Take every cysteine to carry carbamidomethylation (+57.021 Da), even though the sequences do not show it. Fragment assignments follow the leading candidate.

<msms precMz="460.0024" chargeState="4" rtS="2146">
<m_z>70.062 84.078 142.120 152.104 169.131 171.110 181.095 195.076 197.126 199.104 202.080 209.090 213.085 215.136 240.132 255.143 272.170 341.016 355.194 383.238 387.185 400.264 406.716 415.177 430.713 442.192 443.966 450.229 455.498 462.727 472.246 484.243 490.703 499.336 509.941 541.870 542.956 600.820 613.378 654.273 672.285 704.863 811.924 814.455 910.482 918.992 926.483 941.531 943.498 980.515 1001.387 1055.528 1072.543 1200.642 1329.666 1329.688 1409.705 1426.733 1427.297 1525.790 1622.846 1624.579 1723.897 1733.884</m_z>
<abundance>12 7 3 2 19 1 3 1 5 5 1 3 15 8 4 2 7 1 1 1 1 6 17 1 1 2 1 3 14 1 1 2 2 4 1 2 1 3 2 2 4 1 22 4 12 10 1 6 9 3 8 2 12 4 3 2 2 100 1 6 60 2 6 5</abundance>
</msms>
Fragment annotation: b2-H2O (197.126); internal-NS (202.080); b2 (215.136); y2-NH3 (255.143); y2 (272.170); y3-NH3 (383.238); internal-EKE (387.185); y3 (400.264); parent-H2O++++ (455.498); y8++ (472.246); internal-PEKE (484.243); y4 (499.336); y10++ (600.820); y5 (613.378); y12-H2O++ (704.863); y14++ (811.924); y7 (814.455); parent++ (918.992); y8-NH3 (926.483); y8 (943.498); y9-NH3 (1055.528); y9 (1072.543); y10 (1200.642); y11 (1329.666); y12-NH3 (1409.705); y12 (1426.733); y13 (1525.790); y14 (1622.846); y15 (1723.897)
Potential peptides:
* LTPVPEKEENSNVKPR | 99%
PTMs: none
Theoretical neutral mass: 1835.9741 Da
Mass error: +3.5 ppm
Intensity explained: 66%
Backbone bonds with an ion: 13 of 15
Organism: Cuniculiplasma divulgatum
Neutral mass: 1835.980 Da
Order not shown by the fragments: N10-S11, P15-R16

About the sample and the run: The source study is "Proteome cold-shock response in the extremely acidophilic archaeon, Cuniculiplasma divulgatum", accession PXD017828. Source species: Cuniculiplasma divulgatum. Recorded for this sample: strain: S5 (JCM 30642T); material: cells; medium: modified DSMZ medium 88. The proteins were cleaved with trypsin.